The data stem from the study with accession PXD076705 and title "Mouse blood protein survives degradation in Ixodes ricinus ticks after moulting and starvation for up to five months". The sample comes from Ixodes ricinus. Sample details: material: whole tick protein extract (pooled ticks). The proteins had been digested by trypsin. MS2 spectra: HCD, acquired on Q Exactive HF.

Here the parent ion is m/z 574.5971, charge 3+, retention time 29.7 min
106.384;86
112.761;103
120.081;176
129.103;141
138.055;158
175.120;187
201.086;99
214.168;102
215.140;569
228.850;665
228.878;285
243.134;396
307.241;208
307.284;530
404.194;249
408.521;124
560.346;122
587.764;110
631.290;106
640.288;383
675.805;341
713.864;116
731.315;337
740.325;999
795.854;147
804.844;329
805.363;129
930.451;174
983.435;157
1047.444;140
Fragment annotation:
y1	175.120
y6 2+	404.194
y11 2+	640.288
y12 2+	675.805
y13 2+	740.325
y14 2+	804.844
b2	243.134
y9-NH3	1047.444
y10-H2O 2+	587.764
y11-H2O 2+	631.290
y13-H2O 2+	731.315
y14-H2O 2+	795.854
a2	215.140
internal EA	201.086
Peptide call: LEEASQAADESERMR
Probability: 0.90
Runners-up: none
Theoretical neutral mass: 1720.7686 Da
Precursor mass error: +0.5 ppm
Intensity explained: 57%
Cleavages seen: 6 of 14
Precursor neutral mass: 1720.769 Da
Order not fixed by the main ion series: S5-D9, E10-M14